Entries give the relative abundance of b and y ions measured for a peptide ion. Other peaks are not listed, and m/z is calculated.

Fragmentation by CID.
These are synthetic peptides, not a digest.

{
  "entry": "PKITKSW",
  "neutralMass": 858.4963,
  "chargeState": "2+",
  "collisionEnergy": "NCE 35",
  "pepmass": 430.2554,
  "peak_mz": [205.097, 226.155, 284.694, 292.129, 328.211, 339.239, 381.729, 420.224, 440.287, 521.272, 568.382, 634.356, 655.414, 762.451],
  "intensity": [190, 420, 70, 180, 30, 200, 310, 330, 50, 290, 230, 999, 120, 100],
  "ion": ["y1", "b2", "b5++", "y2", "b6++", "b3", "y6++", "y3", "b4", "y4", "b5", "y5", "b6", "y6"]
}

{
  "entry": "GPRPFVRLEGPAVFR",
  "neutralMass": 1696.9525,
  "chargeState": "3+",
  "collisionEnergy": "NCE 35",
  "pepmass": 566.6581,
  "peak_mz": [175.119, 295.176, 311.183, 322.187, 323.687, 327.690, 405.740, 421.256, 462.282, 492.293, 522.801, 526.804, 555.304, 572.335, 589.346, 603.841, 639.359, 646.367, 654.372, 688.893, 694.396, 762.428, 772.446, 775.410, 888.494],
  "intensity": [80, 40, 100, 50, 20, 20, 270, 50, 60, 80, 50, 659, 290, 40, 190, 20, 400, 699, 100, 440, 999, 390, 110, 150, 180],
  "ion": ["y1", "y5++", "b3", "y2", "y6++", "b6++", "b7++", "y3", "b8++", "y4", "y9++", "b9++", "b5", "y10++", "y5", "b11++", "b12++", "y6", "b6", "b13++", "y12++", "b14++", "y13++", "y7", "y8"]
}

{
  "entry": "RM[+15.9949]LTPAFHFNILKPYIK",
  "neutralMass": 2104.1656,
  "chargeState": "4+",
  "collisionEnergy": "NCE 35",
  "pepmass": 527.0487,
  "peak_mz": [260.197, 260.660, 304.144, 343.686, 373.192, 381.250, 411.206, 417.228, 423.260, 424.920, 437.792, 473.943, 485.750, 486.596, 494.813, 497.622, 518.276, 520.313, 559.284, 561.645, 563.656, 568.347, 601.350, 615.328, 616.306, 636.877, 648.408, 650.362, 653.694, 672.848, 686.365, 710.411, 729.390, 745.930, 761.492, 793.437, 794.456, 833.434, 841.964, 874.576, 988.619, 1135.687],
  "intensity": [185, 148, 55, 37, 37, 37, 37, 130, 37, 204, 37, 296, 130, 55, 74, 37, 555, 426, 74, 37, 37, 259, 37, 74, 370, 574, 537, 55, 92, 351, 222, 481, 481, 185, 92, 92, 999, 111, 19, 19, 19, 19],
  "ion": ["y2", "y4++", "b2", "b6++", "b9+++", "y6++", "b10+++", "b3", "y3", "y10+++", "y7++", "y11+++", "b8++", "b12+++", "y8++", "y12+++", "b4", "y4", "b9++", "b14+++", "y14+++", "y9++", "y15+++", "b5", "b10++", "y10++", "y5", "y16+++", "b16+++", "b11++", "b6", "y11++", "b12++", "y12++", "y6", "b13++", "y13++", "b7", "b14++", "y7", "y8", "y9"]
}

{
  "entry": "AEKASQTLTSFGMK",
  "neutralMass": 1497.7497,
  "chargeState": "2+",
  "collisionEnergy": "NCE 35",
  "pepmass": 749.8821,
  "peak_mz": [278.153, 329.182, 335.175, 358.682, 392.207, 400.219, 415.224, 442.731, 482.243, 487.251, 506.760, 509.264, 550.276, 569.275, 585.795, 611.309, 615.310, 649.842, 670.323, 676.829, 714.364, 716.357, 783.407, 829.441, 884.455, 930.489, 1012.513, 1017.521, 1099.545, 1164.589, 1170.582, 1221.611, 1298.677, 1352.651],
  "intensity": [49, 65, 98, 33, 16, 295, 16, 33, 98, 65, 49, 33, 33, 213, 49, 49, 115, 999, 360, 65, 180, 147, 197, 98, 360, 82, 213, 65, 753, 65, 672, 49, 49, 82],
  "ion": ["y2", "b3", "y3", "b7++", "y7++", "b4", "b8++", "y8++", "y4", "b5", "y9++", "b10++", "y10++", "y5", "y11++", "b12++", "b6", "y12++", "y6", "b13++", "y13++", "b7", "y7", "b8", "y8", "b9", "y9", "b10", "y10", "b11", "y11", "b12", "y12", "b13"]
}

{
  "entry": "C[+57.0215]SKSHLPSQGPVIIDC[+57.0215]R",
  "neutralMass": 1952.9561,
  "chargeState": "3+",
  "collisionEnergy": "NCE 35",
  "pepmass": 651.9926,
  "peak_mz": [225.592, 248.070, 300.632, 335.150, 338.676, 357.174, 388.210, 405.700, 436.737, 449.216, 450.177, 463.197, 465.247, 513.245, 529.277, 541.756, 563.261, 572.793, 590.282, 600.256, 621.319, 639.817, 676.345, 677.861, 696.359, 713.340, 746.390, 752.901, 775.413, 789.906, 810.393, 853.954, 872.466, 890.429, 897.425, 929.487, 1025.483, 1057.546, 1082.505, 1144.578, 1241.631],
  "intensity": [10, 20, 10, 559, 20, 30, 40, 30, 90, 40, 110, 20, 50, 130, 40, 190, 260, 30, 40, 100, 999, 290, 210, 170, 300, 490, 20, 80, 50, 40, 849, 50, 250, 40, 40, 290, 60, 40, 80, 30, 40],
  "ion": ["y3++", "b2", "b5++", "y2", "y5++", "b6++", "y6++", "b7++", "y7++", "b8++", "y3", "b4", "y8++", "b9++", "y9++", "b10++", "y4", "y10++", "b11++", "b5", "y11++", "b12++", "y5", "y12++", "b13++", "b6", "y13++", "b14++", "y6", "y14++", "b7", "y15++", "y7", "b16++", "b8", "y8", "b9", "y9", "b10", "y10", "y11"]
}

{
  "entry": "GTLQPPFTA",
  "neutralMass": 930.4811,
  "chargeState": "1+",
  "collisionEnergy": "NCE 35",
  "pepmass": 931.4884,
  "peak_mz": [435.224, 497.272, 532.277, 660.335, 741.393, 773.419, 842.441],
  "intensity": [30, 20, 999, 30, 100, 20, 250],
  "ion": ["y4", "b5", "y5", "y6", "b7", "y7", "b8"]
}

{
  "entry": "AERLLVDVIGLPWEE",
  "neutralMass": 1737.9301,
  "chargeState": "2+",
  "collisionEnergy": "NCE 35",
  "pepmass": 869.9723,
  "peak_mz": [463.182, 560.235, 583.356, 673.319, 682.425, 730.341, 796.446, 797.452, 843.425, 896.520, 942.493, 1009.604, 1057.520, 1066.625, 1156.589, 1179.710, 1462.842],
  "intensity": [10, 779, 60, 30, 110, 140, 50, 50, 80, 100, 20, 330, 60, 40, 20, 999, 20],
  "ion": ["y3", "y4", "b5", "y5", "b6", "y6", "b14++", "b7", "y7", "b8", "y8", "b9", "y9", "b10", "y10", "b11", "b13"]
}

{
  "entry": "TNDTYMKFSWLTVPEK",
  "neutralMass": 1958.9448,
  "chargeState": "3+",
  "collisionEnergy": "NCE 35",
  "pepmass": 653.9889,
  "peak_mz": [216.098, 276.155, 287.166, 331.125, 343.708, 373.208, 427.689, 432.173, 436.747, 472.277, 480.263, 501.223, 544.740, 553.798, 573.324, 595.236, 617.845, 637.779, 683.365, 686.408, 694.321, 726.276, 744.845, 764.897, 794.379, 815.421, 842.906, 854.371, 872.934, 907.427, 929.956, 959.520, 1001.440, 1088.472, 1106.588, 1274.551],
  "intensity": [50, 20, 10, 30, 20, 180, 50, 70, 60, 160, 40, 20, 80, 140, 519, 70, 150, 180, 150, 310, 110, 60, 140, 310, 60, 280, 40, 60, 999, 60, 80, 50, 30, 50, 20, 30],
  "ion": ["b2", "y2", "y5++", "b3", "y6++", "y3", "b7++", "b4", "y7++", "y4", "y8++", "b8++", "b9++", "y9++", "y5", "b5", "y10++", "b10++", "y11++", "y6", "b11++", "b6", "b12++", "y12++", "b13++", "y13++", "b14++", "b7", "y14++", "b15++", "y15++", "y8", "b8", "b9", "y9", "b10"]
}

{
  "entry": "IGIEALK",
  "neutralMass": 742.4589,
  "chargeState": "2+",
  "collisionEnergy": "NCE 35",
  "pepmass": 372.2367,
  "peak_mz": [147.113, 171.113, 260.197, 284.197, 287.184, 331.234, 413.239, 460.277, 484.277, 573.361, 597.361, 630.382],
  "intensity": [40, 170, 30, 30, 40, 60, 30, 180, 30, 509, 110, 999],
  "ion": ["y1", "b2", "y2", "b3", "y5++", "y3", "b4", "y4", "b5", "y5", "b6", "y6"]
}

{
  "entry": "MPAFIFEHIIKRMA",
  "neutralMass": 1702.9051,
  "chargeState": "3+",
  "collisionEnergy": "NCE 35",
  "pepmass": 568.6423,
  "peak_mz": [300.138, 366.233, 377.197, 434.763, 447.206, 487.234, 499.284, 505.292, 543.776, 560.290, 572.818, 618.376, 629.360, 702.895, 707.359, 731.460, 738.413, 742.416, 786.940],
  "intensity": [40, 13, 27, 53, 27, 53, 13, 27, 27, 53, 27, 67, 186, 266, 93, 27, 426, 226, 999],
  "ion": ["b3", "y6++", "y3", "y7++", "b4", "b8++", "y8++", "y4", "b9++", "b5", "y9++", "y5", "y10++", "y11++", "b6", "y6", "y12++", "b12++", "y13++"]
}

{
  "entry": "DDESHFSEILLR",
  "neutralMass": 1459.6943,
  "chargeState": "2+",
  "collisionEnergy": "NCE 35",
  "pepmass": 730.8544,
  "peak_mz": [231.061, 288.203, 360.104, 401.287, 447.136, 507.790, 514.371, 551.306, 584.195, 615.828, 643.414, 673.341, 818.295, 877.514, 947.338, 1014.573, 1060.422, 1101.605, 1173.506, 1286.590],
  "intensity": [10, 60, 10, 130, 10, 350, 340, 290, 220, 310, 120, 420, 60, 999, 130, 230, 120, 100, 100, 70],
  "ion": ["b2", "y2", "b3", "y3", "b4", "y8++", "y4", "y9++", "b5", "y10++", "y5", "y11++", "b7", "y7", "b8", "y8", "b9", "y9", "b10", "b11"]
}

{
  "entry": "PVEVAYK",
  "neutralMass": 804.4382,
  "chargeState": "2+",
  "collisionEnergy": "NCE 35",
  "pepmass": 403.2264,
  "peak_mz": [147.113, 197.128, 310.176, 326.171, 354.700, 381.213, 425.239, 480.282, 496.277, 609.324, 659.340, 708.393],
  "intensity": [60, 230, 70, 110, 20, 100, 40, 150, 80, 999, 60, 280],
  "ion": ["y1", "b2", "y2", "b3", "y6++", "y3", "b4", "y4", "b5", "y5", "b6", "y6"]
}